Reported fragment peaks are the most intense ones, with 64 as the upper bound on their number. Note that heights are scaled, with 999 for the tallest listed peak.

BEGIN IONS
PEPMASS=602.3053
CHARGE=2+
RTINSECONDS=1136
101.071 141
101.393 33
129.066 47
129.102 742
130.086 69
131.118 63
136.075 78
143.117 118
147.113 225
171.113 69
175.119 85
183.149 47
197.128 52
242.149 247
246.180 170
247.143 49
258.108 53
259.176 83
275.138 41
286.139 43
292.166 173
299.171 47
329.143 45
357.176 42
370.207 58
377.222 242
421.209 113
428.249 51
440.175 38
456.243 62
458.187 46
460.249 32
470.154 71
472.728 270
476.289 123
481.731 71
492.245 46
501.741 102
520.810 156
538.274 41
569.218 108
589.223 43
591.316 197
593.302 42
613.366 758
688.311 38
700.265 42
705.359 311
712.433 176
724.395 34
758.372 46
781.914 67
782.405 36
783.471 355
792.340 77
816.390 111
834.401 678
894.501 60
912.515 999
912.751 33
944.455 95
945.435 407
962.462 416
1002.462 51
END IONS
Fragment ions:
ion	m/z
a2+	101.071
b2+	129.066
y1-H2O+	129.102
y1-NH3+	130.086
GL-CO internal	143.117
y1+	147.113
GL internal	171.113
b3+	242.149
y2+	246.180
QE internal	258.108
GLQ internal	299.171
NDV internal	329.143
b4+	370.207
y3+	377.222
ENDV internal	458.187
y8-H2O++	472.728
y4+	476.289
y8++	481.731
y9++	538.274
y5+	591.316
precursor-H2O++	593.302
y6+	705.359
y7-H2O+	816.390
y7+	834.401
y8-H2O+	944.455
y8-NH3+	945.435
y8+	962.462
Call: AGLQENDVMVK (99%)
Molecular formula: C50H86N14O18S
Monoisotopic mass: 1202.5965 Da
Error: -0.4 ppm
Share of listed intensity explained: 54%
Bonds covered: 9 of 10
Source protein: PDZ/DHR/GLGF domain protein (Amuc_1844, B2UN50)
Residues: 93-103
Protein's organism: Akkermansia muciniphila
Measured neutral mass: 1202.596 Da
Residues the ladder does not order: A1-G2
Looks chimeric with: YKEAVPVLER, 2+, precursor 602.34. Ions: y1+ 175.119, b2+ 292.166, b3+ 421.209, b4+ 492.245, y5+ 613.366, y6+ 712.433, y7+ 783.471, y8+ 912.515

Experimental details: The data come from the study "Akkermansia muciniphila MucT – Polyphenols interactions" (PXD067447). The biological source of the sample is Akkermansia muciniphila ATCC BAA-835. Conditions of this sample: strain: MucT (ATCC BAA-835); material: cells; medium: basal medium; treatment: vehicle control; time: 21 h. The digestion used trypsin. Instrument: Orbitrap Exploris 480 (fragmentation by HCD).